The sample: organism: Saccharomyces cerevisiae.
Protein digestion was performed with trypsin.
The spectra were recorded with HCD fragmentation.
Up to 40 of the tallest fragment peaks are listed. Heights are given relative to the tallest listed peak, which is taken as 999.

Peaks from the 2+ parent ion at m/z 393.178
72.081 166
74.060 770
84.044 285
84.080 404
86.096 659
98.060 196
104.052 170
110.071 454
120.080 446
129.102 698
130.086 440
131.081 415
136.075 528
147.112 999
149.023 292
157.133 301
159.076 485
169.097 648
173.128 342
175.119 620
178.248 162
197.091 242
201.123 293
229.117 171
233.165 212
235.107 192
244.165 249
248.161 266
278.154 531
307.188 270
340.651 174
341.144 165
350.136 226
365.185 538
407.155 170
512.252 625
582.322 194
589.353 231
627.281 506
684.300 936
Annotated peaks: [(147.112, "y1"), (278.154, "y2"), (365.185, "y3"), (512.252, "y4"), (627.281, "y5"), (684.300, "y6"), (159.076, "b2"), (129.102, "y1-H2O"), (130.086, "y1-NH3"), (74.060, "a1"), (131.081, "a2"), (235.107, "internal-FS"), (350.136, "internal-DFS"), (407.155, "internal-GDFS"), (84.080, "Imm-K-NH3"), (104.052, "Imm-M"), (120.080, "Imm-F")]
Interpretation: TGDFSMK (99%)
Mods: none
Explained intensity: 55%
Cleavages seen: 6 of 6
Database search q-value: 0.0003
Neutral mass: 784.341 Da
Order not shown by the fragments: none